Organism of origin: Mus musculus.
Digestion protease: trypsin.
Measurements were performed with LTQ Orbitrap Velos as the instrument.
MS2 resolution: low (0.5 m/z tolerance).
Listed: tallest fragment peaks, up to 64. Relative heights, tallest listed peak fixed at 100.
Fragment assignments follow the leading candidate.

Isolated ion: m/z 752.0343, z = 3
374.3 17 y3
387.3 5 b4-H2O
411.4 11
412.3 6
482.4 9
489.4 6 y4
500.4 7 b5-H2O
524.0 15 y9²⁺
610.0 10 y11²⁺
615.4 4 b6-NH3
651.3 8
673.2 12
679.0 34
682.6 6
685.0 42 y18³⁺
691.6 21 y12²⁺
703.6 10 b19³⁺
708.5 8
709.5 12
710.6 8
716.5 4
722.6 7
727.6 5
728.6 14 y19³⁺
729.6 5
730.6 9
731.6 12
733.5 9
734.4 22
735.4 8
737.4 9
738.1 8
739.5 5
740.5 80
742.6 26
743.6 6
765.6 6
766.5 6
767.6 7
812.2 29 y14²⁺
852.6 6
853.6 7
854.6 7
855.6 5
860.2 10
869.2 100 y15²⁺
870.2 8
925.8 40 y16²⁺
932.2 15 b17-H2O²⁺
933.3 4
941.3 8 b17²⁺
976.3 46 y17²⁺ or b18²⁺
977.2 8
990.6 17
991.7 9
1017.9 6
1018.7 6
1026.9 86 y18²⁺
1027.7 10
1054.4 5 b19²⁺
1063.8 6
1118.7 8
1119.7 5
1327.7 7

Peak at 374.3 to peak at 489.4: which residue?
The residue mass of aspartate (D) is 115.0, which matches the gap of 115.1.

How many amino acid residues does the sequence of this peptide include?
It contains 20 residues.

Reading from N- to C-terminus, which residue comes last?
Lysine [K].

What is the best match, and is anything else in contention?
AMTTLNIQYGDSARQDDARK
Certainty: 99%

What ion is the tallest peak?
The peak at m/z 869.2 is assigned to y15²⁺, which represents the last 15 residues (NIQYGDSARQDDARK), charge 2+.

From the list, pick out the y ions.
y3, y4, y9, y11, y12, y14, y15, y16, y18 and y19.

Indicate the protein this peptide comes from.
Guanine nucleotide-binding protein G(t) subunit alpha-1 (Gnat1, P20612), residues 83 to 102.